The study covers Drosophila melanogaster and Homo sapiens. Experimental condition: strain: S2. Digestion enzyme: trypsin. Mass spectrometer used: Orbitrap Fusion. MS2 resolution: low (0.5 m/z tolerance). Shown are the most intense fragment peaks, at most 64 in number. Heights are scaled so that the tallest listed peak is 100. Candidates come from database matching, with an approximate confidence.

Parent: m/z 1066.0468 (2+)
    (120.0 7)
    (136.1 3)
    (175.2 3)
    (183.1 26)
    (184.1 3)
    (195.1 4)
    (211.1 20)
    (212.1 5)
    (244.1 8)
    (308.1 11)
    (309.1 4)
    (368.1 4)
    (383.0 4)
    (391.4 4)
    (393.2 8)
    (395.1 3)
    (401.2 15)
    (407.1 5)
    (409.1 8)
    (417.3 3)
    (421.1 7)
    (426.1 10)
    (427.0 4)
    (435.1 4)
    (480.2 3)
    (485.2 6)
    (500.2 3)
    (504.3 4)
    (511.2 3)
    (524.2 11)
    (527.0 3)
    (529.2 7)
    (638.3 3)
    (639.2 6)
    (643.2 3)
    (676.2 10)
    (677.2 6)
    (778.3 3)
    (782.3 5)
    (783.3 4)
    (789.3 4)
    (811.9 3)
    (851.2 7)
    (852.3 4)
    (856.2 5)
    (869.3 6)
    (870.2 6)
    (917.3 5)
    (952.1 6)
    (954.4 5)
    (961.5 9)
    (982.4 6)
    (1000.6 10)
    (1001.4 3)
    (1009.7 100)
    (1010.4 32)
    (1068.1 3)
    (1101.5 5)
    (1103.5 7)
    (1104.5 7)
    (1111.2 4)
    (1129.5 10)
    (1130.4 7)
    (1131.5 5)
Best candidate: LPPLTN[+0.9840]DLYWQIFQPER
How sure: fairly high
PTMs: deamidation on N6; Chemical formula: C101H147N23O28; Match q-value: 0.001; Taxon: Drosophila melanogaster
What each peak is:
401.2	y3+ +PER
529.2	y4+ +Q
676.2	y5+ +F
789.3	y6+ +I
917.3	y7+ +Q
1103.5	y8+ +W
961.5	y15++
1009.7	y16++ +P
211.1	b2+ +LP
308.1	b3+ +P
421.1	b4+ +L
511.2	y4-H2O+
1000.6	y16-H2O++
504.3	b5-H2O+
183.1	a2+
393.2	a4+
120.0	immonium F
136.1	immonium Y